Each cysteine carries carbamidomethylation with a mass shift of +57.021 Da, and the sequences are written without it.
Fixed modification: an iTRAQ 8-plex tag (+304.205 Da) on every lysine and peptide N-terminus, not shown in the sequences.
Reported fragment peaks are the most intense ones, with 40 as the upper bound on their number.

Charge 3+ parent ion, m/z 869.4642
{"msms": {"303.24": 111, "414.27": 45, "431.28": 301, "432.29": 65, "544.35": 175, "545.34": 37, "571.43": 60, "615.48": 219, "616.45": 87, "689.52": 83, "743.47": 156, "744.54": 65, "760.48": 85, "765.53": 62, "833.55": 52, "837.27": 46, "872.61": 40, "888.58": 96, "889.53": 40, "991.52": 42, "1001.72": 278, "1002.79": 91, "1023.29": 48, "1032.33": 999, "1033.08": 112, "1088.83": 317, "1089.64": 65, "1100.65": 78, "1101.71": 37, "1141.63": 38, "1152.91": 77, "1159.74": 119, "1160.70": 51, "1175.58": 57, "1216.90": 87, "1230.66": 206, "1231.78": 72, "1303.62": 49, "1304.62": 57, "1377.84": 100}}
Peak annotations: y2+ at 303.24 | y3+ at 431.28 | y4+ at 544.35 | y6+ at 743.47 | y7+ at 872.61 | y9+ at 1100.65 | b5+ at 760.48 | b6+ at 888.58 | b7+ at 1001.72 | b9+ at 1159.74 | b10+ at 1230.66 | b11+ at 1377.84 | b17++ at 1032.33 | b18++ at 1088.83 | b19++ at 1152.91 | b20++ at 1216.90 | y3-NH3+ at 414.27 | b9-H2O+ at 1141.63 | b17-H2O++ at 1023.29 | y5+ or y10++ at 615.48 | b4+ or b11++ at 689.52 | y3+ isotope at 432.29 | y4+ isotope at 545.34 | y6+ isotope at 744.54 | b6+ isotope at 889.53 | b7+ isotope at 1002.79 | y9+ isotope at 1101.71 | b9+ isotope at 1160.70 | b10+ isotope at 1231.78
What it could be:
* AEALAQISAAFEDLEQALQQR (99%)
Theoretical neutral mass: 2605.3654 Da; Precursor error: +2.0 ppm; Matched intensity: 86%; Cleavages seen: 13 of 20; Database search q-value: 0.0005; Neutral mass: 2605.371 Da

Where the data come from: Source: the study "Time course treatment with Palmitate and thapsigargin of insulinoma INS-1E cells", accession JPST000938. The sample is from Rattus rattus. Sample details: material: INS-1E insulinoma cells; strain: INS-1E. The digest was prepared with trypsin. Instrument: LTQ Orbitrap Velos, CID. MS2 resolution: low (0.5 m/z tolerance).